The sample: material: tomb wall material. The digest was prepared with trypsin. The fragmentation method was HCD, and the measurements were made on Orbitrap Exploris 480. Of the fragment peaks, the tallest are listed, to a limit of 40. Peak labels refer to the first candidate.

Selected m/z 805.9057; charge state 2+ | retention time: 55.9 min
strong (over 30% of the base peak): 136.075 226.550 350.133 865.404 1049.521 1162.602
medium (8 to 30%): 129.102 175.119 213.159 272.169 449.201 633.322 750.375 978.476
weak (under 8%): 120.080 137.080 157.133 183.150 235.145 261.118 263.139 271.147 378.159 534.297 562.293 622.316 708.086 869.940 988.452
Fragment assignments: 175.12 y1 +R | 622.32 y6 | 750.38 y7 +Q | 865.40 y8 +D | 978.48 y9 +I | 1049.52 y10 +A | 1162.60 y11 +L | 350.13 b3 +[Acetyl]-SGY | 449.20 b4 +V | 562.29 b5 +L | 633.32 b6 +A | 213.16 VL internal | 235.15 YV-CO internal | 263.14 YV internal | 136.08 immonium Y | 137.08 immonium Y M+1
Interpretation: [Acetyl]-SGYVLAIDQGTTSTR (prob. 99%)
Elemental formula: C68H111N19O26
Theoretical neutral mass: 1609.7948 Da
Mass error: +1.3 ppm
Share of listed intensity explained: 66%
Backbone bonds with an ion: 8 of 14
Neutral mass: 1609.797 Da